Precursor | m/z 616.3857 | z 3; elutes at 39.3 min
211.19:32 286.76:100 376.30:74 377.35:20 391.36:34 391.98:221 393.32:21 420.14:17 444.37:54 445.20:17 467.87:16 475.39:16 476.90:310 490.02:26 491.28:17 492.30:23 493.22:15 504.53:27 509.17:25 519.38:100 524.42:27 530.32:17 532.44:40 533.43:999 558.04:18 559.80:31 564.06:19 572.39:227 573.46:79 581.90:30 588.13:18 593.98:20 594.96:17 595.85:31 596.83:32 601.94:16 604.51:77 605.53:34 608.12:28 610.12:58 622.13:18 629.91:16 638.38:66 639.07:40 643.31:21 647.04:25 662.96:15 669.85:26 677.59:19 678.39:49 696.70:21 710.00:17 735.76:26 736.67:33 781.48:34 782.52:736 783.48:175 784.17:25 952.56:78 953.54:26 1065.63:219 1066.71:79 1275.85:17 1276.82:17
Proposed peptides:
* (tmt)-TIPPEANIPIPVK(tmt)	very strong
Modifications: a TMT 6/10/11-plex tag on the N-terminus and a TMT 6/10/11-plex tag on K13
Calculated mass: 1846.1334 Da
Error: +1.0 ppm
Bond coverage: 8 of 12
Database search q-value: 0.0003
Organism: Homo sapiens
Residues the ladder does not order: T1-I2, E5-N7
Fragment annotation: 286.76 y3++ | 376.30 y1+ | 377.35 y1+ isotope | 391.98 y5++ | 444.37 b2+ | 445.20 b2+ isotope | 475.39 y2+ | 476.90 b7++ | 533.43 b8++ | 572.39 y3+ | 573.46 y3+ isotope | 581.90 b9++ | 638.38 b4+ | 736.67 b12++ | 782.52 y5+ | 783.48 y5+ isotope | 952.56 b7+ | 953.54 b7+ isotope | 1065.63 b8+ | 1066.71 b8+ isotope | 1275.85 b10+ | 1276.82 b10+ isotope

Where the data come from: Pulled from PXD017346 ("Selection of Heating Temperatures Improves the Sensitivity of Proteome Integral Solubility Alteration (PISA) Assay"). The material is from Homo sapiens. Conditions of this sample: material: cell line lysate. Digestion protease: trypsin. For these measurements the instrument was Orbitrap Fusion and fragmentation was done by CID. Fragment m/z values are accurate only to about 0.5.